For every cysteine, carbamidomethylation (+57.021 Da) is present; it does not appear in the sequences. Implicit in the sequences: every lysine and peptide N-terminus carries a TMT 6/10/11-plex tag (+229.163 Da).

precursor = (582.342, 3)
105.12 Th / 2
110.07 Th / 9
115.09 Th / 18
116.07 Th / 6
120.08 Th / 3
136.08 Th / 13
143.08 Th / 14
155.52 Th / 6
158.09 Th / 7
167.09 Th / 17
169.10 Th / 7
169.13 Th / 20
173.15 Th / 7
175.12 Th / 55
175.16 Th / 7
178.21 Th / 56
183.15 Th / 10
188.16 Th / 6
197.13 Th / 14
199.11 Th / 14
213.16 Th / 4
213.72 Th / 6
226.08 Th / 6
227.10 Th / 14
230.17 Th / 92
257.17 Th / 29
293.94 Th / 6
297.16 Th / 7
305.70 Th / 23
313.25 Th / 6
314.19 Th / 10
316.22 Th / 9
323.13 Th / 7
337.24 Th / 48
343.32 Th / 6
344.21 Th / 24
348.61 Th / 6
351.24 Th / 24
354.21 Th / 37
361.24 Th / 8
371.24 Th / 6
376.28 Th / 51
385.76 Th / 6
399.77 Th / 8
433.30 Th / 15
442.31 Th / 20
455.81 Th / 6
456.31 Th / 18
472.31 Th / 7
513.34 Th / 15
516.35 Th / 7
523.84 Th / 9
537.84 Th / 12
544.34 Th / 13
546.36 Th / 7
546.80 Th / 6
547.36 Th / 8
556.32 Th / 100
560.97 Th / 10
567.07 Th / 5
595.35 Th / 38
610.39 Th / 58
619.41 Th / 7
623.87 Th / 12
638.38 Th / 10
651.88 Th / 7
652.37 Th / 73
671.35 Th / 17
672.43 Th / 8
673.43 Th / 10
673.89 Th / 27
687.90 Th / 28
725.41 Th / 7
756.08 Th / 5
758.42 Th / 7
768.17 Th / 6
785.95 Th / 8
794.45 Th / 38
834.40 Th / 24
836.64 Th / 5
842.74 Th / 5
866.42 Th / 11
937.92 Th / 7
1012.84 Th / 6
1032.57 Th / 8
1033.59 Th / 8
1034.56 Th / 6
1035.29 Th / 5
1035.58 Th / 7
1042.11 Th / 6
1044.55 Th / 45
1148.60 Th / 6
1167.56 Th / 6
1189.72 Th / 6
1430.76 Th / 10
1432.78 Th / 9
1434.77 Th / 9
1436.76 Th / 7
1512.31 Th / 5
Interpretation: NKPIYDGGAPVR, almost certain, 99%
Modified residues: only the fixed ones
Chemical formula: C73[13C]8H131N19[15N]2O21
Backbone bonds with an ion: 10 of 11
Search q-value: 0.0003
Protein: Titin (Ttn, A2ASS6)
Precursor neutral mass: 1744.004 Da
Cleavage: one end was not made by the enzyme
Stretches of unproven order: P10-V11
Peak labels: 175.12 -> y1, 371.24 -> y3, 556.32 -> y6, 671.35 -> y7, 834.40 -> y8, 1044.55 -> y10, 344.21 -> b1, 351.24 -> b2^2, 399.77 -> b3^2, 456.31 -> b4^2, 537.84 -> b5^2, 1189.72 -> b6, 595.35 -> b6^2, 623.87 -> b7^2, 652.37 -> b8^2, 687.90 -> b9^2, 785.95 -> b11^2, 158.09 -> y1-NH3, 354.21 -> y3-NH3, 316.22 -> a1, 136.08 -> immonium Y, 230.17 -> tag ion

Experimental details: The sample comes from Mus musculus. The sample: run type: fraction series; material: tibialis anterior muscle. The peptides result from digestion with trypsin. Mass spectrometer LTQ Orbitrap Elite, fragmentation HCD.